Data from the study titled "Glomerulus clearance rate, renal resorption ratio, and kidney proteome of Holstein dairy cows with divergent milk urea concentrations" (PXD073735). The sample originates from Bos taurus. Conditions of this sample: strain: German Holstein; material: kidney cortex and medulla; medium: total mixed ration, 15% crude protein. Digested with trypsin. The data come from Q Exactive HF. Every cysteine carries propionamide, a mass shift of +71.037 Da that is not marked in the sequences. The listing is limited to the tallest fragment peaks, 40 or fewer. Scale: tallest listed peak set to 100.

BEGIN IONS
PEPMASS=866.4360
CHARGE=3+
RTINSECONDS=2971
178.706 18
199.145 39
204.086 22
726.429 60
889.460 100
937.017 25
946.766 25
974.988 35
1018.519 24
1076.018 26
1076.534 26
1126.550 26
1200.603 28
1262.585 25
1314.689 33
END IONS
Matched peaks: b_2 (199.145) | y_7 (726.429) | y_17^2 (889.460) | y_19^2 (974.988) | y_20^2 (1018.519) | y_21^2 (1076.018) | y_22^2 (1126.550)
Call: VVFTDSGNPDDGQVTNPKPGNVALR
Posterior probability: 90%
Next best: -
Mods: none
Formula: C111H177N33O39
Theoretical neutral mass: 2596.2881 Da
Protein match: Solute carrier family 19 member 3 (SLC19A3, A0A3Q1MDK4)
Protein positions: 255-279
Observed mass: 2596.286 Da
Order not shown by the fragments: G7-N8, P9-K18, P19-R25